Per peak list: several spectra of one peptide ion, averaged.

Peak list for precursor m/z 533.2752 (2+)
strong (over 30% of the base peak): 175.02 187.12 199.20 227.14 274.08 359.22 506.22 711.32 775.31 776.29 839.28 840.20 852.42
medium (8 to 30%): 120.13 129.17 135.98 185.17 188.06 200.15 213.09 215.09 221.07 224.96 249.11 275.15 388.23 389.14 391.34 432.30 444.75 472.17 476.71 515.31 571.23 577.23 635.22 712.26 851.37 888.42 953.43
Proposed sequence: LLGM(+15.99)VM(+15.99)DVR - 0.99
Monoisotopic mass: 1064.5358 Da; Order not fixed by the main ion series: G3-M4, V5-M6
Peak annotations: y1 (175.02) | y2 (274.08) | y3 (389.14) | y5 (635.22) | y7 (839.28) | y8²⁺ (476.71) | b2 (227.14) | a2 (199.20) | y7+i (840.20)

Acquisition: The sample was sourced from Zea mays. Fragmentation = HCD. The fragment scans are low resolution (about ±0.5 m/z).